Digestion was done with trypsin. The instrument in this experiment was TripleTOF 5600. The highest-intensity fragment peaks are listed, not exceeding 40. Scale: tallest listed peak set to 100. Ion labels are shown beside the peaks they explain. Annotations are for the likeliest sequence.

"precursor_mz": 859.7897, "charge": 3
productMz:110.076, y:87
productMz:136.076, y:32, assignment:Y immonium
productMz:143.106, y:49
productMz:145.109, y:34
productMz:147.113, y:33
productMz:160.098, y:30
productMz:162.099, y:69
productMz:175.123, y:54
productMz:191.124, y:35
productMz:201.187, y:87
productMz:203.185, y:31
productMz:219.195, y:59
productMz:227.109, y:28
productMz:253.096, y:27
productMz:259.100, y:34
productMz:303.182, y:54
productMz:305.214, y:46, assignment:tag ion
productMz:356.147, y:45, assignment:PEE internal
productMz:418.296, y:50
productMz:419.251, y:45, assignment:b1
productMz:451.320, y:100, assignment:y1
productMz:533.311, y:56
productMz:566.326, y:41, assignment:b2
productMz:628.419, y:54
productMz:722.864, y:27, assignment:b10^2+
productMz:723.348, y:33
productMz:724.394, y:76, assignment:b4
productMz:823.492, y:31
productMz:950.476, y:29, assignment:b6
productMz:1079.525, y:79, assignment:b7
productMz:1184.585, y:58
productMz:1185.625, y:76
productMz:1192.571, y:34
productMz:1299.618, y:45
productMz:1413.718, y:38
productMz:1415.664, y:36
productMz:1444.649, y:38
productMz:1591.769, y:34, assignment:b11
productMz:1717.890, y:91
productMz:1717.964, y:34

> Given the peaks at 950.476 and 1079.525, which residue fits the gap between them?
A gap of 129.049 fits glutamate (E), residue mass 129.043.

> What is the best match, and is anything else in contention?
[+304.2054]-NFSAPEEIHDFYSTALK[+304.2054] - very strong, 99%

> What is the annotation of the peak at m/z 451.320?
The ion observed at m/z 451.320 is y1. It represents the last residue (K), charge 1+.

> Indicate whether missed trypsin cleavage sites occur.
No missed cleavages.

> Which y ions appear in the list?
y1.

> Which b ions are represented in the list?
b1, b2, b4, b6, b7, b10 and b11.